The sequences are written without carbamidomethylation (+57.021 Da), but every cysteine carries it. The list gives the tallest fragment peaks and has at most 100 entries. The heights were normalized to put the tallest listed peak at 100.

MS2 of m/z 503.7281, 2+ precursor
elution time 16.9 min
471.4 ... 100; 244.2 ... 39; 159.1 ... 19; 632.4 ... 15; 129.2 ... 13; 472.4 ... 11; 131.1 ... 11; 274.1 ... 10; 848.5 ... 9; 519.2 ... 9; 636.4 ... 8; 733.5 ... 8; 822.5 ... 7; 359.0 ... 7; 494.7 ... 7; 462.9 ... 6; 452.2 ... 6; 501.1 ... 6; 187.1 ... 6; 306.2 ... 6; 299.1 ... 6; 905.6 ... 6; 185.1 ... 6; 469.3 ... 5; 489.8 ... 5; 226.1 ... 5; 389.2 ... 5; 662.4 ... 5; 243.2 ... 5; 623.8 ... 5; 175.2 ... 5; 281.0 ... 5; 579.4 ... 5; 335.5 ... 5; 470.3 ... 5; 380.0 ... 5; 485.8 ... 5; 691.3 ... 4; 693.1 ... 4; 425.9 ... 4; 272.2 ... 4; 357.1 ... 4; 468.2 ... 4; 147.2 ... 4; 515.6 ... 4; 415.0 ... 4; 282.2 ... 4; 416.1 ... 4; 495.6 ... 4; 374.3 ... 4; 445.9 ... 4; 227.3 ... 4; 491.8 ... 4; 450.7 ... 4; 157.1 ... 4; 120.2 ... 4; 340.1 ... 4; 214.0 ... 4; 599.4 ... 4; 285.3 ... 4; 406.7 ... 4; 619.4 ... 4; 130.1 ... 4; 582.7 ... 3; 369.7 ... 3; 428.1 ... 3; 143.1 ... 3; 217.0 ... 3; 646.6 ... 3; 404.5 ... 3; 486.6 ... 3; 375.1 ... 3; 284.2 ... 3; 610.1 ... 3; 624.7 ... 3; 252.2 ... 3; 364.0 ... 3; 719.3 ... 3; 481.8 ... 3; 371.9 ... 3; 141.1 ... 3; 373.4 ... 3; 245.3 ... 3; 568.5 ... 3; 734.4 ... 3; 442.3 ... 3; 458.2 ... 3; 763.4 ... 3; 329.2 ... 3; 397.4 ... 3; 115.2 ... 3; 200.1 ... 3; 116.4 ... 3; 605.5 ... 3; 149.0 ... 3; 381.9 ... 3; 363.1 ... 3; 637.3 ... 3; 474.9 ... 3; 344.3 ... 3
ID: TGDTLCDPK
Conf.: 99%
PTMs: only the fixed ones
Calculated mass: 1005.4437 Da
Intensity explained: 23%
Backbone bonds with an ion: 6 of 8
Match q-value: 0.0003
Protein: Elongation factor G (fusA, A9W4P8)
Location: 385-393
Species: Methylorubrum extorquens
Residues the ladder does not order: T1-G2, C6-D7
Fragment assignments:
mz,ion
147.2,y1
244.2,y2
519.2,y4
632.4,y5
848.5,y7
159.1,b2
274.1,b3
763.4,b7
129.2,y1-H2O
141.1,b2-H2O
357.1,b4-H2O
131.1,a2

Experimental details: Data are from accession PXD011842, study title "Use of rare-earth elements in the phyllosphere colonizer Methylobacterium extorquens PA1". Source organism: Methylorubrum extorquens PA1. Sample conditions: strain: PA1; material: bacterial cells. Protein cleavage by trypsin. Which instrument and fragmentation? Orbitrap Fusion and HCD. Fragment tolerance: 0.5 m/z.